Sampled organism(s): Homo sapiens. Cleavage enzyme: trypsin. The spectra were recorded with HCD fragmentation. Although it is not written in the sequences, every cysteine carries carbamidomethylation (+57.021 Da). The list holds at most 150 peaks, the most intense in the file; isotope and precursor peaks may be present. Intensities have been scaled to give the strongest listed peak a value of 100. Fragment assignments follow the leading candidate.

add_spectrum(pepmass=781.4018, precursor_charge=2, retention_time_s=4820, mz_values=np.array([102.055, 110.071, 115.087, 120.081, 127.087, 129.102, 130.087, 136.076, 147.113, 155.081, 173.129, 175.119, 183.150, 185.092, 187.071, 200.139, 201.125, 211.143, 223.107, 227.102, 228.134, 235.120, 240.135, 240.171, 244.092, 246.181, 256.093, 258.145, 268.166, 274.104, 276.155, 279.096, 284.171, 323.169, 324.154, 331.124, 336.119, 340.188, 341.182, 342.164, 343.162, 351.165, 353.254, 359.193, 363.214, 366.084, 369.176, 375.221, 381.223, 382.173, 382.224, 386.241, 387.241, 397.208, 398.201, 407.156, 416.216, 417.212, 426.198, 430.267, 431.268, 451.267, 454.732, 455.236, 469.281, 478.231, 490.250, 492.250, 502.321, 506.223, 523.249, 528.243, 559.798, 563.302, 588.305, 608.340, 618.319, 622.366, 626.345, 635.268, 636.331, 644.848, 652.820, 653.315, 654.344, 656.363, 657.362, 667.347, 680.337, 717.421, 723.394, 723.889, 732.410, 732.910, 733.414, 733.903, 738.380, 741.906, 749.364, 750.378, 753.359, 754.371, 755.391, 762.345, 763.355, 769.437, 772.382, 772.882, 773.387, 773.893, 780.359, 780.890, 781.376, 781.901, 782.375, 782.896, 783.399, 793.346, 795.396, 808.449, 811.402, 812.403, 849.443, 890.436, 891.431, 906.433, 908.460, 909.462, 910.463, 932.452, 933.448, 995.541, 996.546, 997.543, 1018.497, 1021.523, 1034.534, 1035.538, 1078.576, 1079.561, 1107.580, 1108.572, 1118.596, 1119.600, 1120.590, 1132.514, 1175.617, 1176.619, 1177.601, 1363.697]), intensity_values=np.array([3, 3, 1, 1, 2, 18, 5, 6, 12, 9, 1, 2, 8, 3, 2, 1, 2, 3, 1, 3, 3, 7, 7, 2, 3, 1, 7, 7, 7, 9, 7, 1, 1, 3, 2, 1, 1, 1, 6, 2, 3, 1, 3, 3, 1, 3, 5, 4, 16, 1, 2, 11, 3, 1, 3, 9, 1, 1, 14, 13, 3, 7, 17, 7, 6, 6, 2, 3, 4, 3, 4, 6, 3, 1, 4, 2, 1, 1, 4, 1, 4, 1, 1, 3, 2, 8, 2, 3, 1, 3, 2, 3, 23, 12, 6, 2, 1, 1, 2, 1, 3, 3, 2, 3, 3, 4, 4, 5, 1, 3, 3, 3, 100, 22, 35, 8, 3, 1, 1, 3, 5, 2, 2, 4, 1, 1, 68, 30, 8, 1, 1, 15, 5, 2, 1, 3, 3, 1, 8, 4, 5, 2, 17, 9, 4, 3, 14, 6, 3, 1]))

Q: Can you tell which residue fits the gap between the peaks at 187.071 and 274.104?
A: Gap: 87.033 | Match: serine (S) | Residue mass: 87.032

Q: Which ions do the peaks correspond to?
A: 102.055 -> a1; 110.071 -> Imm-H; 127.087 -> int(GP-CO); 129.102 -> y1-H2O; 130.087 -> y1-NH3; 147.113 -> y1; 155.081 -> int(GP); 173.129 -> int(SL-CO); 183.150 -> int(PL-CO); 187.071 -> b2; 201.125 -> int(SL); 211.143 -> int(PL); 235.120 -> int(PH); 240.135 -> int(GSL-H2O); 256.093 -> b3-H2O; 258.145 -> int(GSL); 268.166 -> int(LGP); 274.104 -> b3; 284.171 -> y2; 363.214 -> y3-H2O; 369.176 -> b4-H2O; 381.223 -> y3; 382.224 -> y3 iso1; 397.208 -> y8-H2O++; 426.198 -> b5-H2O; 454.732 -> y9++; 455.236 -> y9++ iso1; 492.250 -> y4-NH3; 523.249 -> b6-H2O; 528.243 -> int(PGSSAQ); 559.798 -> y11++; 563.302 -> y5-NH3; 588.305 -> y12++; 626.345 -> a7; 636.331 -> b7-H2O; 644.848 -> y13++; 654.344 -> b7; 667.347 -> y6; 772.382 -> p-H2O++; 772.882 -> p-NH3++; 773.387 -> p-NH3++ iso1; 811.402 -> y8; 812.403 -> y8 iso1; 890.436 -> y9-H2O; 891.431 -> y9-H2O iso1; 908.460 -> y9; 909.462 -> y9 iso1; 910.463 -> y9 iso2; 1021.523 -> y10; 1118.596 -> y11; 1119.600 -> y11 iso1; 1175.617 -> y12; 1176.619 -> y12 iso1

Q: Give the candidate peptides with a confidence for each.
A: EGSLGPLPGSSAQPHK, almost certain

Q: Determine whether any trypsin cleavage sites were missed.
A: Missed sites: 0.

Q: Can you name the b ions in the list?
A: b2, b3 and b7.